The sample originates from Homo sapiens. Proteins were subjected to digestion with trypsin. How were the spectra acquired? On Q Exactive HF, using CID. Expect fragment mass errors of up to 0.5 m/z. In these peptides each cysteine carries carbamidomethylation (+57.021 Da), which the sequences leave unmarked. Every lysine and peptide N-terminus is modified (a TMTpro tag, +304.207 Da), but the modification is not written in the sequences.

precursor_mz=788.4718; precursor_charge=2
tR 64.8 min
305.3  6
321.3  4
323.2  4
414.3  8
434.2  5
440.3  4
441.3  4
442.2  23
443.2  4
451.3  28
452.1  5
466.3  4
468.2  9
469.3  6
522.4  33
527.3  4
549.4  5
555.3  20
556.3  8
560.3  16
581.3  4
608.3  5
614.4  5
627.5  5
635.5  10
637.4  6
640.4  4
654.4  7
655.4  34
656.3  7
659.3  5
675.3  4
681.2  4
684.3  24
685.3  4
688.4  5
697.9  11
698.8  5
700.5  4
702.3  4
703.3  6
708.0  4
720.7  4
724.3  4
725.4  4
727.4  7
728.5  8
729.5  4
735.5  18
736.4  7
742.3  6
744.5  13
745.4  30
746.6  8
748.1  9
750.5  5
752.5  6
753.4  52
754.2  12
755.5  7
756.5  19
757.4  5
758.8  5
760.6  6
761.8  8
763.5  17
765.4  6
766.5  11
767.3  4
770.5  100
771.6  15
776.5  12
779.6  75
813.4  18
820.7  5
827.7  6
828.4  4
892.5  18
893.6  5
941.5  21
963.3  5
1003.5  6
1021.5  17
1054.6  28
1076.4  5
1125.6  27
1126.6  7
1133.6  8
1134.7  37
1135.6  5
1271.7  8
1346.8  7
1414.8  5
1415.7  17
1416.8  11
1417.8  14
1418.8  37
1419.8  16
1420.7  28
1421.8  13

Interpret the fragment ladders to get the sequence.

Neutral mass 1574.929 Da (precursor m/z 788.4718, 2+).

The y-ion series, read from the C-terminus, with a start of 19.018 (water plus a proton):
y1 451.3: +432.3 = K(+304.21)
y2 522.4: +71.1 = A
y3 635.5: +113.1 = L/I
y4 763.5: +128.0 = Q
y5 892.5: +129.0 = E
y6 1021.5: +129.0 = E
y7 1134.7: +113.2 = L/I
From the final y ion to the full peptide (MH+): 441.2 = H with the terminal +304.21

The b series goes from the N-terminus, and its starting value is a proton (1.007):
b1 442.2: +441.2 = H with the terminal +304.21
b2 555.3: +113.1 = L/I
b3 684.3: +129.0 = E
b4 813.4: +129.1 = E
b5 941.5: +128.1 = Q
b6 1054.6: +113.1 = L/I
b7 1125.6: +71.0 = A
(MH+ - H2O) less the final b ion: 432.3 = K(+304.21)

The matching sequence is HLEEQIAK, which has a calculated mass of 1574.928 Da. Telling L from I takes more than these masses.

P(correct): 0.99
Ion assignments:
  414.3 a1+
  442.2 b1+
  443.2 b1+ iso1
  451.3 y1+
  452.1 y1+ iso1
  522.4 y2+
  527.3 a2+
  555.3 b2+
  556.3 b2+ iso1
  635.5 y3+
  684.3 b3+
  685.3 b3+ iso1
  763.5 y4+
  779.6 parent-H2O++
  813.4 b4+
  892.5 y5+
  893.6 y5+ iso1
  941.5 b5+
  1003.5 y6-H2O+
  1021.5 y6+
  1054.6 b6+
  1125.6 b7+
  1126.6 b7+ iso1
  1134.7 y7+
  1135.6 y7+ iso1